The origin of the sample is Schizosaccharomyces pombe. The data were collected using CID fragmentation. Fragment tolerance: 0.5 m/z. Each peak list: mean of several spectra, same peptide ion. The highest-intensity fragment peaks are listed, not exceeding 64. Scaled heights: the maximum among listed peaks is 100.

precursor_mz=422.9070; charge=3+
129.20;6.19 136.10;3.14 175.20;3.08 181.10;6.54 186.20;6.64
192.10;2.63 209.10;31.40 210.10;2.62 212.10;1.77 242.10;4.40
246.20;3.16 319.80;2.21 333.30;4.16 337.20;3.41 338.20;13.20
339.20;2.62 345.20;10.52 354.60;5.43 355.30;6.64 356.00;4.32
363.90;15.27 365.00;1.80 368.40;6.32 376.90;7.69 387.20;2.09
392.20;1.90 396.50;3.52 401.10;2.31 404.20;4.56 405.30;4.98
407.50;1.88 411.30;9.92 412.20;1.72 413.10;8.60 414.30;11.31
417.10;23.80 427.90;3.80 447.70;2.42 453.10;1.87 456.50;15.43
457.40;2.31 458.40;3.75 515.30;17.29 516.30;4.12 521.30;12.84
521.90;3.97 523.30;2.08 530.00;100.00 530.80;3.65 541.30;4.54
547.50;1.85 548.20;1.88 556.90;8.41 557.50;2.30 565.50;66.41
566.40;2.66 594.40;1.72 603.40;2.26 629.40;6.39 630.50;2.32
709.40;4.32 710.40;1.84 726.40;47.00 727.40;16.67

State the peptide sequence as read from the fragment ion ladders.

The precursor appears at m/z 422.9070 with charge 3+; its neutral mass is 1265.699 Da.

y series, C-terminal end first, starting from the mass of water plus a proton (19.018):
y1 175.20: +156.18 = R
y2 246.20: +71.00 = A
y3 345.20: +99.00 = V
y4 458.40: +113.20 = L/I
y5 515.30: +56.90 = G
y6 629.40: +114.10 = N
y7 726.40: +97.00 = P
Gap between the last y ion and the whole peptide (MH+): 540.31 = an unread stretch

b-ion series, N-terminus onward, starting at 1.007 (a proton):
b2 209.10: +208.09 = perhaps A + H (order unknown)
b4 413.10: +204.00 = perhaps C + T, or F + G, or G + M(+15.99) (order unknown)
b5 541.30: +128.20 = K/Q

These steps get as far as [208.09 Da][204.00 Da](K/Q)PNGLVAR, leaving the gaps open. Any L could be I.

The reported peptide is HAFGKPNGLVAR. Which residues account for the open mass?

- HA: calculated 208.096, observed 208.09
- FG: calculated 204.090, observed 204.00
The peptide's calculated mass is 1265.699 Da.

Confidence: 0.99
Fragment annotation:
175.20,y1
181.10,a2
209.10,b2
246.20,y2
319.80,b6++
338.20,b3-H2O
345.20,y3
363.90,y7++
405.30,b8++
413.10,b4
417.10,p-H2O+++
427.90,y8++
456.50,y9++
458.40,y4
515.30,y5
516.30,y5 iso1
521.30,y10-NH3++ or y10-H2O++
523.30,b5-H2O
530.00,y10++
541.30,b5
565.50,y11++
629.40,y6
630.50,y6 iso1
726.40,y7
727.40,y7 iso1